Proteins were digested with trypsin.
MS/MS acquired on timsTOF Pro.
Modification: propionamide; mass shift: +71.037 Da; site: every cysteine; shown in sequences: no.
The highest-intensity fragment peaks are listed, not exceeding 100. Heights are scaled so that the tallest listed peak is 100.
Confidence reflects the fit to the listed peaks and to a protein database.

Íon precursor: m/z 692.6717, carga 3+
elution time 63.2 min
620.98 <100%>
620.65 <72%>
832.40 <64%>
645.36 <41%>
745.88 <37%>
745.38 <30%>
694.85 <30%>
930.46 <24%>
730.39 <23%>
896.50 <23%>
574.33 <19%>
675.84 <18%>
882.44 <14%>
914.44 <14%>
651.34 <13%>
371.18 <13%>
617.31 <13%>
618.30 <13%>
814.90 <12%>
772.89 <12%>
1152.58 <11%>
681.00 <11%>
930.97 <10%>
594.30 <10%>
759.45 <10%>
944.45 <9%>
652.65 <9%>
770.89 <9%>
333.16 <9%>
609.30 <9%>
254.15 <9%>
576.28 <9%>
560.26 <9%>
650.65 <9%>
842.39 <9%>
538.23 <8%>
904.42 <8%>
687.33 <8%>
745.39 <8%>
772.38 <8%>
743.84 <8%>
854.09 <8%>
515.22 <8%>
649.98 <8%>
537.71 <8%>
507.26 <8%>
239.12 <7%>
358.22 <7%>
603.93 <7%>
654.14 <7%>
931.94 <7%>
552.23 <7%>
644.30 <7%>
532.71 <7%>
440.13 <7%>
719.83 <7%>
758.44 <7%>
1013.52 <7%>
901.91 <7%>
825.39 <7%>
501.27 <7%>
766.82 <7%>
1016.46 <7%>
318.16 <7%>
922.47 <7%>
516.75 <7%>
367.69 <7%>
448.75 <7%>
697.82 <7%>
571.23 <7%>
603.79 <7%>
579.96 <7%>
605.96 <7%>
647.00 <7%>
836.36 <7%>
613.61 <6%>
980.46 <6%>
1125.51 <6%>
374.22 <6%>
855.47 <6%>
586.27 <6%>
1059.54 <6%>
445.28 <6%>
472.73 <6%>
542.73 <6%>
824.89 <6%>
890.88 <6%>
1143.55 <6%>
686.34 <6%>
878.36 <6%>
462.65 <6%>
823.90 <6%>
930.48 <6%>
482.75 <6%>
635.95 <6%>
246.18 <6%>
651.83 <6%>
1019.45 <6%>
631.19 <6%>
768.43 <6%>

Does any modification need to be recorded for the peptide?
None to report.

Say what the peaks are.
y4	445.28
y6	645.36
y7	758.44
y11^2	651.34
y12^2	694.85
y13^2	745.38
y14^2	832.40
y16^2	930.46
y16^3	620.65
y12-NH3^2	686.34
y16^3 iso1	620.98
y13^2 iso1	745.88

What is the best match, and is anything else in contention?
ESPVCTSGWYHLAEAQVK (0.99)